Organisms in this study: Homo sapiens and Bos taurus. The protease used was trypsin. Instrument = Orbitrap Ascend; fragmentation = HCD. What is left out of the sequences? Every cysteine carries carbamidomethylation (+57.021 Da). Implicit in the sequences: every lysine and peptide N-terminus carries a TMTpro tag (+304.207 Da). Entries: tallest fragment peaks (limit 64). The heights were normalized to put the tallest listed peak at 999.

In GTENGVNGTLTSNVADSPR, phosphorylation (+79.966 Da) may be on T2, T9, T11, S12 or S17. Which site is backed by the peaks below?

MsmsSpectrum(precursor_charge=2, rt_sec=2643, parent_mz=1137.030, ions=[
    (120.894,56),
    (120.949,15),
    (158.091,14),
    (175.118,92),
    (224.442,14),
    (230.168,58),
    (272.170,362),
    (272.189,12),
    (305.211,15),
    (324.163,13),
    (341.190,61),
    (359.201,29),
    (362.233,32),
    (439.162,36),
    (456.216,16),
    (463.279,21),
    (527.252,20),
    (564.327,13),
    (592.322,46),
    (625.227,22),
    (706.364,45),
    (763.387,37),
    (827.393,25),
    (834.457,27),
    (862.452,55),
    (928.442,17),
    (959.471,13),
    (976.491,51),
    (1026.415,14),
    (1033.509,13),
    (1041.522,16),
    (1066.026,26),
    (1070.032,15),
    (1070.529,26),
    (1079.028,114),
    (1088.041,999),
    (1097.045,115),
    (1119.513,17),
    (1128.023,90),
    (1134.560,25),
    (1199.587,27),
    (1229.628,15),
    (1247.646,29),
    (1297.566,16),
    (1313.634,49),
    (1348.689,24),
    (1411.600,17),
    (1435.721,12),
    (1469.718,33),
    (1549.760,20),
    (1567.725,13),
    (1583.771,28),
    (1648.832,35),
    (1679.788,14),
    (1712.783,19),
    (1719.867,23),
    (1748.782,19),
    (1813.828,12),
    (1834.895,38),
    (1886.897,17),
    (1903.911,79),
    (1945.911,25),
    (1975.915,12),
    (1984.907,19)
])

The modification is placed on S17, which gives GTENGVNGTLTSNVADS(+79.97)PR. Ion(s) y_3 at 439.162, b_14 at 1648.832 and b_16 at 1834.895: match for S17, no match for S12. y_3 at 439.162, b_14 at 1648.832 and b_16 at 1834.895: consistent with S17, not with T11. The signal assigned to y_3 at 439.162, b_14 at 1648.832 and b_16 at 1834.895 is compatible with S17 and not with T9.

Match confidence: very high, 99%
Identified fragments:
ion	m/z
prec-H3PO4++	1088.041
y_2	272.170
y_1	175.118
prec-H2O++	1128.023
b_17-H3PO4	1903.911
y_3-H3PO4	341.190
b_6	862.452
b_7	976.491
y_13-H3PO4	1313.634
b_3	592.322
b_4	706.364
b_16	1834.895
b_5	763.387
y_3	439.162
b_14	1648.832
y_15-H3PO4	1469.718
b_1	362.233
b_10	1247.646
y_16-H3PO4	1583.771
y_12-H3PO4	1199.587
a_6	834.457
y_8-H3PO4	827.393
b_9	1134.560
b_11	1348.689
b_15	1719.867
y_5	625.227
b_2	463.279
y_5-H3PO4	527.252
b_13	1549.760
y_9-H3PO4	928.442
y_13	1411.600
y_4-H3PO4	456.216
y_12	1297.566
y_10-H3PO4	1041.522
whole tag	305.211
b_10-H2O	1229.628
y_9	1026.415
y_1-NH3	158.091
b_7-NH3	959.471
a_3	564.327
b_8	1033.509
b_12	1435.721